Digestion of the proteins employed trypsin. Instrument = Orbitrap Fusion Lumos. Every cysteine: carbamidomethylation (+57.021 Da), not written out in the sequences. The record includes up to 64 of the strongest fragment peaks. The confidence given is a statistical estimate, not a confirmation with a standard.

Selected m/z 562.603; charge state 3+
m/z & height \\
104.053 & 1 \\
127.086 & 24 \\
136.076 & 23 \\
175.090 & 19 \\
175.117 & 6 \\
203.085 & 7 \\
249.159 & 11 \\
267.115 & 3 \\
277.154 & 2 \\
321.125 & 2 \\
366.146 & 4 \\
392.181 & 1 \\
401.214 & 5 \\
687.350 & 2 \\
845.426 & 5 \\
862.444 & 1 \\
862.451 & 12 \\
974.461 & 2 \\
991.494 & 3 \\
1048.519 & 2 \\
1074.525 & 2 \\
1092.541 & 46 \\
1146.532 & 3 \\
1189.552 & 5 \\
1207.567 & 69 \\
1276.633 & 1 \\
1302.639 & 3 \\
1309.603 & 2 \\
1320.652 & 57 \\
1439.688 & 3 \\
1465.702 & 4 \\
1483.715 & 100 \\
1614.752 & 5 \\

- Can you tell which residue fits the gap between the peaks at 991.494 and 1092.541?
  A residue mass of 101.048, that of threonine (T), matches the observed gap of 101.047.

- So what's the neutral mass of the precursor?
  Take the m/z, subtract 1.00728, multiply what remains by 3, and you get 1684.787 Da.

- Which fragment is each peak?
  175.117: y1 +R, 401.214: y3 +PE, 862.451: y7, 991.494: y8 +E, 1092.541: y9 +T, 1207.567: y10 +D, 1320.652: y11 +I, 1483.715: y12 +Y, 1614.752: y13 +M, 203.085: b2 +AM, 366.146: b3 +Y, 687.350: y5-NH3, 845.426: y7-NH3, 974.461: y8-NH3, 1074.525: y9-H2O, 1189.552: y10-H2O, 1302.639: y11-H2O, 1465.702: y12-H2O, 175.090: a2, 249.159: internal YI-CO, 277.154: internal YI, 392.181: internal YID, 104.053: imm M, 136.076: imm Y

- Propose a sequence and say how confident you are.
  AMYIDTEGTFRPER (almost certain, 99%)

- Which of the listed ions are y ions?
  y1, y3, y7, y8, y9, y10, y11, y12 and y13.

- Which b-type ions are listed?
  b2 and b3.

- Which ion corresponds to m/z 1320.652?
  Peak at m/z 1320.652, assigned y11: the last 11 residues (IDTEGTFRPER), charge 1+.